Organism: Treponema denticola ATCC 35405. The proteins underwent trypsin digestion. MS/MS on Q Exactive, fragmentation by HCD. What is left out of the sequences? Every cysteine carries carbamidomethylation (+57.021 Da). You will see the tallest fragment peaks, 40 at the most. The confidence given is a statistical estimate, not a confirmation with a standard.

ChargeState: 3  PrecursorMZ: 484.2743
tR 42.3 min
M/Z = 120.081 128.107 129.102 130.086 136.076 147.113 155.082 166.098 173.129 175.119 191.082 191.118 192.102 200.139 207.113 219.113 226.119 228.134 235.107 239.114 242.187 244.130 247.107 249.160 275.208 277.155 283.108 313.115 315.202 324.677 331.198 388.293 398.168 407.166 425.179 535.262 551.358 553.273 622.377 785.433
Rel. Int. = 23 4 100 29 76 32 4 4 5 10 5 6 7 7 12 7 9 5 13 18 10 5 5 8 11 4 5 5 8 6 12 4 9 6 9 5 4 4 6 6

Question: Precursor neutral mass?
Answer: 1449.801 Da = 3 × (m/z − 1.00728).

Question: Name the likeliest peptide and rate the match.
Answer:
  HTADKLYAYLKK (99%)

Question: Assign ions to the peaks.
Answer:
mz,ion
129.102,y1-H2O
130.086,y1-NH3
136.076,immonium Y
147.113,y1
207.113,internal-YA-CO
235.107,internal-YA
239.114,b2
242.187,internal-KL
244.130,internal-DK
249.160,internal-LY-CO
275.208,y2
277.155,internal-LY
324.677,b6-H2O^2
388.293,y3
407.166,b4-H2O
425.179,b4
535.262,b5-H2O
551.358,y4
553.273,b5

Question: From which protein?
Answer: Transcriptional regulator MntR (TDE_0114, Q73RH4), residues 118 to 129.

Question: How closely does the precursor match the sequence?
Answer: Expected m/z 484.2733; deviation +2.1 ppm.

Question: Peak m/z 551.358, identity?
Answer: m/z 551.358 is assigned as y4, that is, the last 4 residues (YLKK), charge 1+.

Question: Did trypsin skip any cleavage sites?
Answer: 2, on the C-terminal side of K5 and K11.